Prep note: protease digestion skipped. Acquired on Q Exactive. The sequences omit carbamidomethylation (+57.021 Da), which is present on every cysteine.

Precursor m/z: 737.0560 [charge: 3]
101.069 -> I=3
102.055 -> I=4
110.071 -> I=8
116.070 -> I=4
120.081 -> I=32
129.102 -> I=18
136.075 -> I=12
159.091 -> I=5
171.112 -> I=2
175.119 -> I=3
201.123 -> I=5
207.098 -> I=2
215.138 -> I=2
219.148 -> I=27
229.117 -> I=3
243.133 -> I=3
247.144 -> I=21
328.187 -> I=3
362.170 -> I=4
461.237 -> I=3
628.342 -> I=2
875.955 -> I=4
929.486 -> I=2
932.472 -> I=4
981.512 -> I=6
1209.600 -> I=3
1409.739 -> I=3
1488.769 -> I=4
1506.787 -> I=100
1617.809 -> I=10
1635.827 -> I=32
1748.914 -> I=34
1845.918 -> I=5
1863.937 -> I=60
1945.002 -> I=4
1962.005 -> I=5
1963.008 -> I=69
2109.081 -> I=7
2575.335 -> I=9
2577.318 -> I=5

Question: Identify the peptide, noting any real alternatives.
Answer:
  VFVDLEPTVIDEVRTGTYR - high, 99%

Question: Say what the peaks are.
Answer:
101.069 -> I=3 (unknown)
102.055 -> I=4 (immonium E)
110.071 -> I=8 (unknown)
116.070 -> I=4 (unknown)
120.081 -> I=32 (immonium F)
129.102 -> I=18 (unknown)
136.075 -> I=12 (immonium Y)
159.091 -> I=5 (unknown)
171.112 -> I=2 (unknown)
175.119 -> I=3 (y_1)
201.123 -> I=5 (int TV)
207.098 -> I=2 (unknown)
215.138 -> I=2 (int LE-CO)
219.148 -> I=27 (a_2)
229.117 -> I=3 (int DL)
243.133 -> I=3 (int LE)
247.144 -> I=21 (b_2)
328.187 -> I=3 (int VDL)
362.170 -> I=4 (int FVD)
461.237 -> I=3 (b_4)
628.342 -> I=2 (unknown)
875.955 -> I=4 (unknown)
929.486 -> I=2 (unknown)
932.472 -> I=4 (y_16++)
981.512 -> I=6 (y_8)
1209.600 -> I=3 (unknown)
1409.739 -> I=3 (y_12)
1488.769 -> I=4 (y_13-H2O)
1506.787 -> I=100 (y_13)
1617.809 -> I=10 (y_14-H2O)
1635.827 -> I=32 (y_14)
1748.914 -> I=34 (y_15)
1845.918 -> I=5 (y_16-H2O)
1863.937 -> I=60 (y_16)
1945.002 -> I=4 (y_17-H2O)
1962.005 -> I=5 (unknown)
1963.008 -> I=69 (y_17)
2109.081 -> I=7 (unknown)
2575.335 -> I=9 (unknown)
2577.318 -> I=5 (unknown)